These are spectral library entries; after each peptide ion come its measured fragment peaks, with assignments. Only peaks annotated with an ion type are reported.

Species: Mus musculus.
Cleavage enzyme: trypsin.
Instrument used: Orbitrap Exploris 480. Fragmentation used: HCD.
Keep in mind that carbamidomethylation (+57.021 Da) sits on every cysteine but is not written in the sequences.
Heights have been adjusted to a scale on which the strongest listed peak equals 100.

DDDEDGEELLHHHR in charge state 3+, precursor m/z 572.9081
110.071	100	immonium H
159.076	4	int. GE-28
175.119	30	y1
187.071	4	int. GE
203.066	12	a2
215.139	7	int. EL-28
217.082	3	int. DE-28
231.061	12	b2
243.133	5	int. EL
245.076	4	int. DE
312.178	10	y2
346.087	4	b3
449.237	15	y3
564.293	13	y9^2
586.295	17	y4
621.801	7	y10^2
699.379	9	y5
812.464	4	y6
941.505	4	y7
Conf.: 0.99

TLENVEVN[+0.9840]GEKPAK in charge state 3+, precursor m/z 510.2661
129.102	33	y1-18
130.086	6	y1-17
147.113	11	y1
169.097	4	int. PA
186.123	12	int. NV-28
187.144	100	a2
201.123	10	y2-17
214.118	7	int. NV
215.139	22	b2
226.082	10	int. EN-18
229.117	9	int. VE
244.092	18	int. EN
302.098	8	int. N[+0.9840]GE
315.203	23	y3
325.149	10	int. ENV-18
343.160	10	int. ENV
372.697	8	y7^2
430.189	5	int. N[+0.9840]GEK
443.297	8	y4
477.748	5	y9-18^2
629.361	12	y6
726.374	4	y7-18
744.387	46	y7
843.456	20	y8
954.486	7	y9-18
972.500	14	y9
Conf.: 0.99

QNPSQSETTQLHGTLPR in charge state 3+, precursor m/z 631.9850
110.071	35	immonium H
157.096	21	int. PS-28
175.119	34	y1
185.092	20	int. PS
198.087	49	int. SQ-18
216.097	16	int. SQ
225.098	37	b2-18
226.081	38	b2-17
243.107	32	b2
272.171	34	y2
295.140	25	int. PSQ-18
313.149	17	int. PSQ
340.695	24	y6^2
543.324	95	y5
551.285	19	y15^3
562.318	18	y10^2
625.981	14	parent-18^3
670.351	41	y12^2
680.382	100	y6
725.374	14	y13-18^2
725.870	31	y13-17^2
777.896	21	y14^2
793.466	48	y7
826.421	33	y15^2
921.529	24	y8
1022.570	27	y9
1123.620	33	y10
1339.694	27	y12
Conf.: 0.95
Other contenders: QNPSQSETTQLHGTIPR (0.05)

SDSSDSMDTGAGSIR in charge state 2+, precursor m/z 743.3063
175.071	31	a2
175.119	19	y1
203.066	66	b2
272.087	39	b3-18
288.203	6	y2
290.098	32	b3
359.119	16	b4-18
375.234	6	y3
377.130	9	b4
432.255	27	y4
474.146	12	b5-18
492.157	7	b5
503.293	12	y5
560.314	50	y6
561.179	6	b6-18
579.187	5	b6
661.361	88	y7
758.377	10	y8-18
776.388	100	y8
889.418	4	y9-18
907.428	56	y9
976.449	7	y10-18
994.460	78	y10
1091.475	7	y11-18
1109.487	49	y11
1178.508	5	y12-18
1196.520	29	y12
1283.552	16	y13
Conf.: 0.99